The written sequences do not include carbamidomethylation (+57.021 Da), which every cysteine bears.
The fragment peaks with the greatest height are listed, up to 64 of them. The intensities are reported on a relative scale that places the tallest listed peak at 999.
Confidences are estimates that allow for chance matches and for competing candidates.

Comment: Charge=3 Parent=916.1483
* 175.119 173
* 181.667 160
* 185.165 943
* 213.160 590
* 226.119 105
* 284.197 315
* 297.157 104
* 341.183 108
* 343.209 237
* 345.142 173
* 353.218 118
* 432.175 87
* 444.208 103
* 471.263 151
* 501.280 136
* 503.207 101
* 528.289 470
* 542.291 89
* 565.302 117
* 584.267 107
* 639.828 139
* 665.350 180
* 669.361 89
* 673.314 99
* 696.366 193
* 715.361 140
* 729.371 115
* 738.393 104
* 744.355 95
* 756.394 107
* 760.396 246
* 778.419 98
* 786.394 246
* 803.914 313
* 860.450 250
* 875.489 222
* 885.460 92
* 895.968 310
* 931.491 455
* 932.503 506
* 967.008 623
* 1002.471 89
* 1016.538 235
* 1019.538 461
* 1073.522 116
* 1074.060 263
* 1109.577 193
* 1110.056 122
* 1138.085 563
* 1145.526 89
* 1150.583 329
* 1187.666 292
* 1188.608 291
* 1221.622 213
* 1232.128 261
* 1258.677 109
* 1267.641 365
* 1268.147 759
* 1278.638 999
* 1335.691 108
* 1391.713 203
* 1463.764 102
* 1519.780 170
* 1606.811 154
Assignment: VIASTGADVAAALSGAIGAMSGPLHGGAPAR
Probability correct: 99%
Close rivals: none
PTMs: none
Error: -0.0 ppm
Explained intensity: 81%
Cleavages seen: 25 of 30
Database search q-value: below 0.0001
Source protein: Putative citrate synthase 2 (citA, P9WPD3)
Protein positions: 187-217
Observed mass: 2745.423 Da
Peak annotations:
m/z 175.12: y1
m/z 185.17: a2
m/z 213.16: b2
m/z 226.12: int(GAP)
m/z 284.20: b3
m/z 297.16: int(GAPA)
m/z 343.21: y3
m/z 345.14: int(TGAD)
m/z 353.22: b4-H2O
m/z 471.26: y5
m/z 528.29: y6
m/z 639.83: y14²⁺
m/z 665.35: y7
m/z 696.37: y15²⁺
m/z 715.36: b8
m/z 760.40: y17²⁺
m/z 803.91: y18²⁺
m/z 860.45: y19²⁺
m/z 875.49: y9
m/z 885.46: b10
m/z 895.97: y20²⁺
m/z 931.49: y21²⁺
m/z 932.50: y10
m/z 967.01: y22²⁺
m/z 1016.54: y23²⁺
m/z 1019.54: y11
m/z 1074.06: y24²⁺
m/z 1109.58: y25²⁺
m/z 1138.09: y26²⁺
m/z 1150.58: y12
m/z 1188.61: y27²⁺
m/z 1221.62: y13
m/z 1232.13: y28²⁺
m/z 1267.64: y29²⁺
m/z 1268.15: y29²⁺ isotope
m/z 1278.64: y14
m/z 1391.71: y15
m/z 1519.78: y17
m/z 1606.81: y18

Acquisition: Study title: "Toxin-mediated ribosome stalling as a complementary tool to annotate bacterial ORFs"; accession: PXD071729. Biological source: Mycobacterium tuberculosis H37Rv. Enzyme used for proteolysis: trypsin. Instrument used: Orbitrap Eclipse.